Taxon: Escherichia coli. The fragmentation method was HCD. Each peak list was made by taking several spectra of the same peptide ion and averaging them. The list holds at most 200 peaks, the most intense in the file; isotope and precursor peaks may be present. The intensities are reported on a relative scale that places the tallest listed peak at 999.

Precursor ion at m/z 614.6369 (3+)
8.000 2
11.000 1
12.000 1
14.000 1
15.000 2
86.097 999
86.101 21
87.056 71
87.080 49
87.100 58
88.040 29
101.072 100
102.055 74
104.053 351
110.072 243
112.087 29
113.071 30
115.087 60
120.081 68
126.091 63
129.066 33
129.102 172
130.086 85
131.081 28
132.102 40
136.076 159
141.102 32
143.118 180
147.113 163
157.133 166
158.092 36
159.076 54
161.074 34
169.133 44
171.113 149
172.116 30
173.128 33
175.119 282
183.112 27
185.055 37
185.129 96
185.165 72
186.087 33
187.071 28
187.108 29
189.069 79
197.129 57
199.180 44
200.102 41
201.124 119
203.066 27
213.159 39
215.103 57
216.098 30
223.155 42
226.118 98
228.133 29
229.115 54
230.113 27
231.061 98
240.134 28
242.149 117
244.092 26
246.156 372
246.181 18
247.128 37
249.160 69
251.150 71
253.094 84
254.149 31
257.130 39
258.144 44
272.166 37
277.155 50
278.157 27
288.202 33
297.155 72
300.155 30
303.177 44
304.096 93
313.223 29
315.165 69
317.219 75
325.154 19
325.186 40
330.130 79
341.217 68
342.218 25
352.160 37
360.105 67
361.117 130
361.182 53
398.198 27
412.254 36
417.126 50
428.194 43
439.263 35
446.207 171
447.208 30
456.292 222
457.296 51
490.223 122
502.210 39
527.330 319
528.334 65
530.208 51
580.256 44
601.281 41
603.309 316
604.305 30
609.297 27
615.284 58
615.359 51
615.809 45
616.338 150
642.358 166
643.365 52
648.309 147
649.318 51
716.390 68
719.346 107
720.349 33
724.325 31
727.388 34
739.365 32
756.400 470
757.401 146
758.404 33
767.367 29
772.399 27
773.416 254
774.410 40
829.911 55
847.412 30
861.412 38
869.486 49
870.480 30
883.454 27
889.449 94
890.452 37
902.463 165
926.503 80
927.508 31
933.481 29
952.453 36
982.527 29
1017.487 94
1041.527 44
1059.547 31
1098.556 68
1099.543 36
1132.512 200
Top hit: GHVVGFM[Oxidation]GDGINDAPALR
Conf.: 0.99
Modifications: oxidation on M7; Monoisotopic mass: 1840.8890 Da; Backbone bonds with an ion: 10 of 17; Order taken from the database: G1-M7, P15-A16
Interpreted peaks:
immonium L/I 86.097
immonium N 87.056
immonium D 88.040
immonium M 104.053
immonium H 110.072
immonium R-NH3 112.087
immonium F 120.081
y1-NH3 158.092
y1 175.119
APA internal 240.134
y2 288.202
y4-NH3 439.263
y4 456.292
y4 isotope 457.296
y5 527.330
y5 isotope 528.334
y6 642.358
y6 isotope 643.365
y7-NH3 739.365
y7 756.400
y7 isotope 757.401
y7 2nd isotope 758.404
y8 869.486
y8 isotope 870.480
y9 926.503
y9 isotope 927.508
y10 1041.527
y11 1098.556
y11 isotope 1099.543